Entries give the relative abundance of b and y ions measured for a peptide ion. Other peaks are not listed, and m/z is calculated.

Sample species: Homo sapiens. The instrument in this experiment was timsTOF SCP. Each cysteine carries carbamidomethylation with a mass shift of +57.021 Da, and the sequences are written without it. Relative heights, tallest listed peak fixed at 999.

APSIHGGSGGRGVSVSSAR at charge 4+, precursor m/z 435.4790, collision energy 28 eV
[246.156, 621] (y2)
[420.220, 316] (y4)
[516.781, 553] (y11^2)
[519.289, 451] (y5)
[560.297, 677] (y12^2)
[588.808, 863] (y13^2)
[606.321, 277] (y6)
[617.318, 999] (y14^2)
[685.848, 451] (y15^2)
[742.390, 553] (y16^2)
[762.410, 282] (y8)

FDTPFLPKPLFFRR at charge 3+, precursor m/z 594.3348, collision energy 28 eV
[364.150, 931] (b3)
[530.824, 999] (y8^2)
[625.357, 568] (y4)
[660.901, 818] (y10^2)
[709.427, 643] (y11^2)
[835.494, 855] (y6)

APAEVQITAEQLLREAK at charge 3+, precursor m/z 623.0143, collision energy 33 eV
[218.150, 920] (y2)
[369.177, 582] (b4)
[429.264, 936] (y7^2)
[468.245, 810] (b5)
[503.294, 669] (y4)
[529.304, 904] (y9^2)
[579.828, 606] (y10^2)
[596.304, 346] (b6)
[636.370, 999] (y11^2)
[729.462, 661] (y6)
[749.933, 858] (y13^2)
[814.454, 700] (y14^2)
[825.446, 692] (b15^2)
[849.973, 810] (y15^2)
[857.520, 692] (y7)
[986.563, 527] (y8)
[1057.600, 220] (y9)
[1158.648, 299] (y10)
[1271.732, 425] (y11)
[1399.790, 401] (y12)

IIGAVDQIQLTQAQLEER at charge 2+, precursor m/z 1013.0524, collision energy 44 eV
[304.162, 622] (y2)
[355.234, 556] (b4)
[433.204, 695] (y3)
[454.302, 999] (b5)
[546.288, 807] (y4)
[569.329, 966] (b6)
[674.347, 721] (y5)
[697.388, 549] (b7)
[745.384, 774] (y6)
[810.472, 979] (b8)
[873.442, 410] (y7)
[938.531, 470] (b9)
[974.490, 576] (y8)
[1051.615, 337] (b10)
[1087.574, 404] (y9)
[1215.633, 463] (y10)
[1280.721, 66] (b12)
[1328.717, 357] (y11)